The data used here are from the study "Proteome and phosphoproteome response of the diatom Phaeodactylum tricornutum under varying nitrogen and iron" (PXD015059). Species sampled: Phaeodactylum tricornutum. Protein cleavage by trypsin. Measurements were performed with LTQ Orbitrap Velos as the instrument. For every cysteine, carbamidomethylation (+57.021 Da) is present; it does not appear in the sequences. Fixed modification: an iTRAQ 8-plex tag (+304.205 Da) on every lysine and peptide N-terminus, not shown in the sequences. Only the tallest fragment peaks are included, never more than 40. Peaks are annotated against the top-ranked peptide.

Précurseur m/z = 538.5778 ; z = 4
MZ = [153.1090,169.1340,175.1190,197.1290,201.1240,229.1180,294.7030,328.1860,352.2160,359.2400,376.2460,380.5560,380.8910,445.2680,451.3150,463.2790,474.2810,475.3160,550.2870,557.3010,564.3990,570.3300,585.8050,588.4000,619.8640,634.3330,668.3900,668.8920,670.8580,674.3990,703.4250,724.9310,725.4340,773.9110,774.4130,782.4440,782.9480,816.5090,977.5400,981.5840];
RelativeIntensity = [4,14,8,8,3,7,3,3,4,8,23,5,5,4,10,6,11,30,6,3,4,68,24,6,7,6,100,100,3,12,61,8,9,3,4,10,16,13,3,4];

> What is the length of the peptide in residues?
17 residues.

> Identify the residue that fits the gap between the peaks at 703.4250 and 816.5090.
The spacing comes out at 113.0840. That corresponds to leucine or isoleucine (L/I), residue mass 113.0841.

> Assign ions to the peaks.
* 175.1190 = y1
* 359.2400 = y3
* 570.3300 = y10++
* 380.5560 = y10+++
* 619.8640 = y11++
* 668.3900 = y12++
* 724.9310 = y13++
* 782.4440 = y14++
* 376.2460 = b1
* 475.3160 = b2
* 588.4000 = b3
* 703.4250 = b4
* 816.5090 = b5
* 169.1340 = internal PV-CO
* 197.1290 = internal PV
* 201.1240 = internal LD-CO
* 229.1180 = internal LD
* 328.1860 = internal VLD
* 380.8910 = y10+++ iso1
* 668.8920 = y12++ iso1
* 725.4340 = y13++ iso1
* 782.9480 = y14++ iso1

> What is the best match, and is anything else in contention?
AVLDLPVPVLAREDALR
Estimated confidence: 0.99

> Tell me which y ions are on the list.
y1, y3, y10, y11, y12, y13 and y14.

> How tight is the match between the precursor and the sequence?
Calculation gives m/z 538.5755, hence an error of +4.2 ppm.